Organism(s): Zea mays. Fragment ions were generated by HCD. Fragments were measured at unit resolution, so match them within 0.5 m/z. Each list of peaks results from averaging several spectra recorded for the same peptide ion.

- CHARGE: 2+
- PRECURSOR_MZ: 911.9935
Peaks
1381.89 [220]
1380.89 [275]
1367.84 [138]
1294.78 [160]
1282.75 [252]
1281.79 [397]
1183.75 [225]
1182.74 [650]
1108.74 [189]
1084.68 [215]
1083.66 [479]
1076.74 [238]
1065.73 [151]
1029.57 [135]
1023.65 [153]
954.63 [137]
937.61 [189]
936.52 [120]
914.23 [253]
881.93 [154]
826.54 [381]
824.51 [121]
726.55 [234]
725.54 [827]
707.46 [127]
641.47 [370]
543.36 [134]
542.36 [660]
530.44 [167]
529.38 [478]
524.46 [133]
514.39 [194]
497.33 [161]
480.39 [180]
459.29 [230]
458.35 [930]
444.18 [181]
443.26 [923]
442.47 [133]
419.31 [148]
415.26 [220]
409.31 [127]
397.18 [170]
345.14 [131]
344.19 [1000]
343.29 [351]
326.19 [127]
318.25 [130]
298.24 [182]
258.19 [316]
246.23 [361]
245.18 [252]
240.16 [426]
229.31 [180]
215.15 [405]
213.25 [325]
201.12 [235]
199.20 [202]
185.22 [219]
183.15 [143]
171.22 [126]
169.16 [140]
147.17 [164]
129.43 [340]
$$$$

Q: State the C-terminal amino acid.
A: The residue is lysine (K).

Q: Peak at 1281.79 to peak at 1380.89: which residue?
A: Between the peaks lies a gap of 99.10, matching valine (V), for which the residue mass is 99.07.

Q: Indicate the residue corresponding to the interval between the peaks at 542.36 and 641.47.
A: Difference 99.11, in line with valine (V) (residue mass 99.07).

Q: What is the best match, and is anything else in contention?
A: VDEVVVVEQTPVAPDVK, probability 0.99

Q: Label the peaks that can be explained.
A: 147.17 y(1) | 215.15 b(2) | 229.31 y(2)-NH3 | 246.23 y(2) | 326.19 b(3)-H2O | 343.29 y(3)-H2O | 344.19 b(3) | 415.26 a(4) | 443.26 b(4) | 444.18 b(4) isotope | 458.35 y(4) | 459.29 y(4) isotope | 514.39 a(5) | 524.46 b(5)-H2O | 529.38 y(5) | 530.44 y(5) isotope | 542.36 b(5) | 543.36 b(5) isotope | 641.47 b(6) | 707.46 y(7)-H2O | 725.54 y(7) | 726.55 y(7) isotope | 826.54 y(8) | 937.61 y(9)-NH3 | 954.63 y(9) | 1083.66 y(10) | 1084.68 y(10) isotope | 1182.74 y(11) | 1183.75 y(11) isotope | 1281.79 y(12) | 1282.75 y(12) isotope | 1294.78 b(12) | 1380.89 y(13) | 1381.89 y(13) isotope

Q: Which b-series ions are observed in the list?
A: b2, b3, b4, b5, b6 and b12.

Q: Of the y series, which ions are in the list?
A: y1, y2, y4, y5, y7, y8, y9, y10, y11, y12 and y13.